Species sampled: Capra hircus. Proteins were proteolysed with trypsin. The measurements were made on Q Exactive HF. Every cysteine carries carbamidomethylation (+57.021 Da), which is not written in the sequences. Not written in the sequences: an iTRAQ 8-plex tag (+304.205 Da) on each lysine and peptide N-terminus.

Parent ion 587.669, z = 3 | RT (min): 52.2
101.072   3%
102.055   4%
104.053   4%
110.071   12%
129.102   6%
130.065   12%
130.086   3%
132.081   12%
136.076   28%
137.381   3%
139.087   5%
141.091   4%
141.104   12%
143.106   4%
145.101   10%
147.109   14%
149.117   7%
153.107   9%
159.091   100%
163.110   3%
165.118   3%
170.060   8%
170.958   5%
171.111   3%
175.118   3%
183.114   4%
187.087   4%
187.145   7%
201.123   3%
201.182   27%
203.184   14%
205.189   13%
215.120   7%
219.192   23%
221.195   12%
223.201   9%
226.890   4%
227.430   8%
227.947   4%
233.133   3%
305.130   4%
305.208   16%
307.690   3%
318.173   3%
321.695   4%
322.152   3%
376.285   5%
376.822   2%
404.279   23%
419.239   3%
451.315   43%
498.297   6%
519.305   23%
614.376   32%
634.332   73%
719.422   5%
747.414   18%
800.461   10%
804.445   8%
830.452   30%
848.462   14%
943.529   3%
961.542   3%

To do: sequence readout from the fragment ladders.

The uncharged mass of the precursor at m/z 587.669 (3+) is 1759.985 Da.

The y series is read from the C-terminus and starts from water plus a proton (19.018):
y1 451.315: +432.297 = K(+304.21)
y2 614.376: +163.061 = Y
y3 800.461: +186.085 = W
The last y ion falls 960.53 short of MH+, which corresponds to residues not identified by this step

b series, read from the N-terminus, starting from a proton (1.007):
b1 404.279: +403.272 = V with the terminal +304.21
b2 519.305: +115.026 = D
b3 634.332: +115.027 = D
b4 747.414: +113.082 = L/I
b5 848.462: +101.048 = T
b6 961.542: +113.080 = L/I
Spacing between the final b ion and MH+ minus water: 781.44 = residues not identified by this step

The peptide that matches is VDDITLWYK, with a calculated mass of 1759.997 Da. The steps do not tell L from I, so the letters chosen there are not shown by the ladders.

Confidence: near certain, 99%
Explained peaks: 451.315 [y1+] | 614.376 [y2+] | 307.690 [y2++] | 800.461 [y3+] | 404.279 [b1+] | 519.305 [b2+] | 634.332 [b3+] | 747.414 [b4+] | 848.462 [b5+] | 961.542 [b6+] | 830.452 [b5-H2O+] | 943.529 [b6-H2O+] | 376.285 [a1+] | 719.422 [a4+] | 136.076 [Imm-Y] | 159.091 [Imm-W] | 305.208 [whole tag]